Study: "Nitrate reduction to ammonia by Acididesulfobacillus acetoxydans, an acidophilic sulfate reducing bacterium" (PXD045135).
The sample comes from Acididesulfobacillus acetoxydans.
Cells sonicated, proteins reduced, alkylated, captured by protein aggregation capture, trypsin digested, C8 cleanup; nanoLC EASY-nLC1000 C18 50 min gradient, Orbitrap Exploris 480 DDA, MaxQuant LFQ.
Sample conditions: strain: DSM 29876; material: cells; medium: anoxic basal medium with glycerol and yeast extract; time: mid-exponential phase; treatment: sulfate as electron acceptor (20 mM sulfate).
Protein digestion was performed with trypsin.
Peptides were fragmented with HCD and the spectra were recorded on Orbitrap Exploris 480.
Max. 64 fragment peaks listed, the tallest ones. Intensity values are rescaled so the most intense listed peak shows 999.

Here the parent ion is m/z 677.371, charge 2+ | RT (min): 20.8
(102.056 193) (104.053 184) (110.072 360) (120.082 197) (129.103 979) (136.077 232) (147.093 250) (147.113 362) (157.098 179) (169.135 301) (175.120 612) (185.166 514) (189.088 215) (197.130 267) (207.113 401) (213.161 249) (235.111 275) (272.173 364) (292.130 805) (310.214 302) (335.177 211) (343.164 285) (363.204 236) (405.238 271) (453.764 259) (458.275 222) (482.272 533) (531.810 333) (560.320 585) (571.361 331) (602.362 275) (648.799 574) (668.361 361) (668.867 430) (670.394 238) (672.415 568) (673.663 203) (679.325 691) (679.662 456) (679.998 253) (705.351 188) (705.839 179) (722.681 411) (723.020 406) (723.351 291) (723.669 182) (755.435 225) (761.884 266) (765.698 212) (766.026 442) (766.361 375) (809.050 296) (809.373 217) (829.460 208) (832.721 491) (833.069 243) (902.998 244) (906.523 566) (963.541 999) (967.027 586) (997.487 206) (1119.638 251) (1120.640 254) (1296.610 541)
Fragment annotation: 175.120 -> y1 +R, 272.173 -> y2 +P, 458.275 -> y4 +SV, 571.361 -> y5 +L, 672.415 -> y6 +T, 405.238 -> y7++ +H, 906.523 -> y8 +P, 453.764 -> y8++, 963.541 -> y9 +G, 482.272 -> y9++, 531.810 -> y10++ +V, 1119.638 -> y11 +G, 560.320 -> y11++, 235.111 -> b2 +SF, 292.130 -> b3 +G, 207.113 -> a2, 668.361 -> prec-H2O++, 668.867 -> prec-NH3++, 110.072 -> imm H, 120.082 -> imm F, 1120.640 -> y11 M+1
Peptide: SFGVGPHTLSVPR (near certain)
Mods: none
Elemental formula: C61H96N18O17
Explained intensity: 39%
Backbone bonds with an ion: 10 of 12
From protein: 2-iminoacetate synthase (DEACI_0836, A0A8S0WLT5)
Protein's organism: Acididesulfobacillus acetoxydans
Precursor neutral mass: 1352.727 Da
Residues the ladder does not order: S1-F2, S10-V11